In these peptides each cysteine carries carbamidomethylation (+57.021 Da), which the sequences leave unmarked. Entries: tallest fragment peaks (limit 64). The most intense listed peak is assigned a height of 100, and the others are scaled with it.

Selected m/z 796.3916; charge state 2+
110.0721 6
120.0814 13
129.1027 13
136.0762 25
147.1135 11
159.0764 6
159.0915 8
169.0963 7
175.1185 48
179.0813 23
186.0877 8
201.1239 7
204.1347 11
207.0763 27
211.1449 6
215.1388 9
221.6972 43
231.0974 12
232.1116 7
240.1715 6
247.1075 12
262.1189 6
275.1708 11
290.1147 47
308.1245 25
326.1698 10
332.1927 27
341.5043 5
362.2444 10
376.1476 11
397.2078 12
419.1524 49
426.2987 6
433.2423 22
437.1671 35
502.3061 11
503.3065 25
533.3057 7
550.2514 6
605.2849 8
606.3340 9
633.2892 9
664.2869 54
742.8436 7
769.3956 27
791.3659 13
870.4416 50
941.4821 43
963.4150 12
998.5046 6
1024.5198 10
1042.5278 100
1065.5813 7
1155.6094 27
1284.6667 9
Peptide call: (carb)-YTEITATYFQGVR (secure)
PTMs: carbamylation on the N-terminus
Calculated mass: 1590.7678 Da
Explained intensity: 60%
Cleavages seen: 9 of 12
Protein: Glycogen debranching enzyme (AGL, P35573)
Location: 512-524
Measured neutral mass: 1590.769 Da
Residues the ladder does not order: F9-V12
Interpreted peaks: imm F (120.0814); imm Y (136.0762); y1 (175.1185); a1 (179.0813); QG internal (186.0877); b1 (207.0763); IT internal (215.1388); TE internal (231.0974); b2-H2O (290.1147); b2 (308.1245); b3-H2O (419.1524); b3 (437.1671); b4 (550.2514); y5 (606.3340); b5-H2O (633.2892); y6 (769.3956); y7 (870.4416); y8 (941.4821); y9-H2O (1024.5198); y9 (1042.5278); y10 (1155.6094); y11 (1284.6667)

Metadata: Biological source: Homo sapiens. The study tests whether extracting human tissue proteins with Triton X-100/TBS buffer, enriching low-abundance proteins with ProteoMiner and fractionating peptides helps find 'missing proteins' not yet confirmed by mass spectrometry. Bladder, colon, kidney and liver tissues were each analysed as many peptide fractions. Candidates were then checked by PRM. Recorded for this sample: material: liver tissue; method: LC-MS/MS, Q Exactive HF. Protease for the digest: trypsin. Peptides were fragmented with HCD.